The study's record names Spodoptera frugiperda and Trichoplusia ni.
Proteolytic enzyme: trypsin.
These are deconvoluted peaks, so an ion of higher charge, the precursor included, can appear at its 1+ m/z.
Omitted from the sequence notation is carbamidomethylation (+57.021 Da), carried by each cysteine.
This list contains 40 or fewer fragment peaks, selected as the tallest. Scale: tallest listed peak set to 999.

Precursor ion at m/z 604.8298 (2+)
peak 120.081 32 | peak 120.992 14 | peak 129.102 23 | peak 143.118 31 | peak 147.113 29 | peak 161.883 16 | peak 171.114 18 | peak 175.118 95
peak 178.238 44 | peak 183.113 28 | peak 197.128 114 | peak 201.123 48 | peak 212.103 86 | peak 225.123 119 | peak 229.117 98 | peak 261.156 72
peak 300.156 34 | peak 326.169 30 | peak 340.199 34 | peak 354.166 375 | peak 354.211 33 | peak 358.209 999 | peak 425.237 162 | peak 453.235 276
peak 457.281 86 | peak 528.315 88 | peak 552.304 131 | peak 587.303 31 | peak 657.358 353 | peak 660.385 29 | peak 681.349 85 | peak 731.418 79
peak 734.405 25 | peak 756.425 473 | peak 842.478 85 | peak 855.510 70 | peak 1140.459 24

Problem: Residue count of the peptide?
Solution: Length: 11 residues.

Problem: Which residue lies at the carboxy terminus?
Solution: K, that is, lysine.

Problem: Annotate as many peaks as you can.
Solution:
m/z 129.10: y1-H2O
m/z 143.12: internal AV-CO
m/z 147.11: y1
m/z 171.11: internal AV
m/z 197.13: a2
m/z 201.12: internal EV-CO
m/z 212.10: internal PN
m/z 225.12: b2
m/z 229.12: internal EV
m/z 261.16: y2
m/z 300.16: internal VEA
m/z 326.17: a3
m/z 340.20: y3-H2O
m/z 354.17: b3
m/z 358.21: y3
m/z 425.24: a4
m/z 453.24: b4
m/z 457.28: y4
m/z 528.32: y5
m/z 552.30: b5
m/z 657.36: y6
m/z 681.35: b6
m/z 756.43: y7

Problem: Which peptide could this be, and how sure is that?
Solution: (-17.03)-QIEVVEAVPNK
Assignment confidence: 99%

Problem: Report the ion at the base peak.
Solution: m/z 358.209 = y3; the last 3 residues (PNK), charge 1+.